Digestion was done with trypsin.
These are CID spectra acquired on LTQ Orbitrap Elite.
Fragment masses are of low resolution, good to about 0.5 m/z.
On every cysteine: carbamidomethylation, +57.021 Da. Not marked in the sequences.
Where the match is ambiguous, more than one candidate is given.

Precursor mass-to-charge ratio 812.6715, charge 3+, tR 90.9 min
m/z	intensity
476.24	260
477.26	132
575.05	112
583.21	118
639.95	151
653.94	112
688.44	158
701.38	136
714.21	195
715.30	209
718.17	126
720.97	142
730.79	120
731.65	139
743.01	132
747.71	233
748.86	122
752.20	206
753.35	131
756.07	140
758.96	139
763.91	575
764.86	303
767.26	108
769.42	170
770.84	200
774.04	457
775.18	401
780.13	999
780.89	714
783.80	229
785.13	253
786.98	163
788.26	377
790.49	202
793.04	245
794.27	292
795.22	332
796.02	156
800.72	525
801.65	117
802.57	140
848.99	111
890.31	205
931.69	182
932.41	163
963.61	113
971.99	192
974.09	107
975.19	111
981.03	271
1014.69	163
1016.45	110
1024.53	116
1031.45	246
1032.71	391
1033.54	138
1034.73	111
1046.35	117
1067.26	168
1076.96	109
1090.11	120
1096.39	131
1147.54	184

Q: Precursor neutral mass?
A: Evaluating 3 × (m/z − 1.00728) gives 2434.993 Da.

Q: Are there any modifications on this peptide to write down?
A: Yes, report acetylation on the N-terminus and phosphorylation on S14.

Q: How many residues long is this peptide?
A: Residues: 21.

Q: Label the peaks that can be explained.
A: 476.24 = y4, 752.20 = y6 +LY, 1016.45 = y8 +S(ph)P, 1032.71 = y17^2, 1090.11 = y18^2 +D, 575.05 = b6, 785.13 = b8 +PI, 981.03 = b17^2, 1024.53 = b18^2 +S, 1096.39 = b20-98^2, 931.69 = b17-98^2 or y15^2, 975.19 = b18-98^2 or y16^2, 780.13 = precursor-98^3, 753.35 = y6 isotope

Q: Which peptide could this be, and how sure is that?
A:
* (ac)-ASGDDSPIFEDDES(ph)PLYSLEK (confident)

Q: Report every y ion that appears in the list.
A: y4, y6, y8, y17 and y18.

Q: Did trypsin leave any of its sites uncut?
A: There are none.